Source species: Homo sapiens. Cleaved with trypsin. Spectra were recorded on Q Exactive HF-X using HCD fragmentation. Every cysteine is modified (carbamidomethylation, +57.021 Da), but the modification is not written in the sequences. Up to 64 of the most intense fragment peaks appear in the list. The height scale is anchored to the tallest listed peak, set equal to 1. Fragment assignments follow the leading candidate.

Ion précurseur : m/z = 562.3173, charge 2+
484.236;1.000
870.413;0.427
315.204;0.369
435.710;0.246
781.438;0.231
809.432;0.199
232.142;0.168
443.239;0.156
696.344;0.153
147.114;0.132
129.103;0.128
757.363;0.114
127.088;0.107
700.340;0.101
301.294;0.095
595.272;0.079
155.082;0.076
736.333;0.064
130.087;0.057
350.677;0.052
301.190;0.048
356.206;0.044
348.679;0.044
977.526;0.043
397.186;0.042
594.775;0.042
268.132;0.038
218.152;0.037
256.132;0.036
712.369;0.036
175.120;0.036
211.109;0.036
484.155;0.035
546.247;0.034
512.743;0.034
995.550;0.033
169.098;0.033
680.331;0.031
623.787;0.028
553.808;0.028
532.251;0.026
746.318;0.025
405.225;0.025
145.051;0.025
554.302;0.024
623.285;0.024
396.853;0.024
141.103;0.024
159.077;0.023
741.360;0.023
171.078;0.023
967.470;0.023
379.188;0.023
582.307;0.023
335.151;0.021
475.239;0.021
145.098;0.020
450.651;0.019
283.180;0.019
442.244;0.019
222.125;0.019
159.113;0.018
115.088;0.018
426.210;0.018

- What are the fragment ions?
    147.11 y1+
  218.15 y2+
  315.20 y3+
  356.21 b3+
  582.31 b5+
  696.34 b6+
  348.68 b6++
  809.43 b7+
  405.23 b7++
  977.53 b9+
  129.10 y1-H2O+
  130.09 y1-NH3+
  781.44 a7+
  553.81 prec-NH3++

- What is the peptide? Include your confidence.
  RAQPENIPAK
Confidence: secure, 99%

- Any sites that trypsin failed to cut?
  Cleavage was missed after R1, for a total of 1.